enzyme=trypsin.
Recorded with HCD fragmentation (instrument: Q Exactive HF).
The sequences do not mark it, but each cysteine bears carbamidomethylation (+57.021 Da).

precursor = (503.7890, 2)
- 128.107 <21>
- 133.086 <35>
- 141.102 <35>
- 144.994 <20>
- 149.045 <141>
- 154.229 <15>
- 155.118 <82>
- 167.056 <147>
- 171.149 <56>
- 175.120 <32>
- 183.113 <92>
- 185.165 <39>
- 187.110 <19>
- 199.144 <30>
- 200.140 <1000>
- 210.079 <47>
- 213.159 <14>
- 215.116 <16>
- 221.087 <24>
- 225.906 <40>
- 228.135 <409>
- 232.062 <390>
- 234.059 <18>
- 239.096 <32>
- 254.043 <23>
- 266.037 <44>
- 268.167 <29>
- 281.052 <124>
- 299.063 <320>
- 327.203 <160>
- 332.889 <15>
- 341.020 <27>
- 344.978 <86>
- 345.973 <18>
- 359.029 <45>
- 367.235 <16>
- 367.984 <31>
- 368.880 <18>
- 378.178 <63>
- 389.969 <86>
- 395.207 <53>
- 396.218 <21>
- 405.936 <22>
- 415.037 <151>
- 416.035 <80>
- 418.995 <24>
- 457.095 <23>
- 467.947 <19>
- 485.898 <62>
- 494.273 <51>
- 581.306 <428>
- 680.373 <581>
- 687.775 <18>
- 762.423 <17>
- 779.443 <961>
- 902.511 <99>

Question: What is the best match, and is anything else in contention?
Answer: NIVVSVYGR
Match confidence: near certain

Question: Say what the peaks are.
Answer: 171.149 internal VV-CO | 175.120 y1 | 185.165 internal IV-CO | 187.110 internal VS | 199.144 internal VV | 200.140 a2 | 213.159 internal IV | 215.116 y2-NH3 | 228.135 b2 | 327.203 b3 | 378.178 y3-NH3 | 395.207 y3 | 494.273 y4 | 581.306 y5 | 680.373 y6 | 762.423 y7-NH3 | 779.443 y7